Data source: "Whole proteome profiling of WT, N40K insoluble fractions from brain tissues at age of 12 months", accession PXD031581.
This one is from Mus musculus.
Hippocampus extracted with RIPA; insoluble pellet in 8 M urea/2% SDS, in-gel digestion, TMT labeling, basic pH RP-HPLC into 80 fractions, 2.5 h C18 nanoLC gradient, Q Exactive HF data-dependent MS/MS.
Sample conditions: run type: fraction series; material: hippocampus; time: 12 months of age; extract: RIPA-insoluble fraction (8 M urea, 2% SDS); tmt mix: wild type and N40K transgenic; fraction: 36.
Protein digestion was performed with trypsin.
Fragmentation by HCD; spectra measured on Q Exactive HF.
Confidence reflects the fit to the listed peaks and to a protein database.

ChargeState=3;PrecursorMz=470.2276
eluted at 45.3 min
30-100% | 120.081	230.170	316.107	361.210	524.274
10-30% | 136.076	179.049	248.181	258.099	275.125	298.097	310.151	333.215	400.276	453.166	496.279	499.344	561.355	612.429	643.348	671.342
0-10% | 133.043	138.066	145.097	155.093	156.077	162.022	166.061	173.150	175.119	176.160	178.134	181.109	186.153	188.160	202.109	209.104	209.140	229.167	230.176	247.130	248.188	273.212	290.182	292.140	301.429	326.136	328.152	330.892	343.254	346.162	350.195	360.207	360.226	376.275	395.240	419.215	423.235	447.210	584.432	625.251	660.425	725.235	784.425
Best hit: [TMT6plex]-MYFLTAHHC[Carbamidomethyl] (prob. 99%)
PTMs: a TMT 6/10/11-plex tag on the N-terminus and carbamidomethylation on C9; Calculated mass: 1407.6631 Da; Precursor mass error: -1.5 ppm; Intensity explained: 72%; Bond coverage: 7 of 8; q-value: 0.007; From protein: Protease 1 (P15636); Residues: 255-263; Precursor neutral mass: 1407.661 Da
Peak labels: {"y1": 179.049, "y2": 316.107, "y3": 453.166, "y5": 625.251, "b1": 361.210, "b2": 524.274, "b3": 671.342, "b4": 784.425, "y2-H2O": 298.097, "a1": 333.215, "a2": 496.279, "a3": 643.348, "int. AH-CO": 181.109, "int. AH": 209.104, "int. HH-CO": 247.130, "int. HH": 275.125, "int. TAH-H2O": 292.140, "int. TAH": 310.151, "int. AHH": 346.162, "int. LTAH": 423.235, "int. TAHH": 447.210, "Imm-F": 120.081, "Imm-C(cam)": 133.043, "Imm-Y": 136.076, "tag ion": 230.170}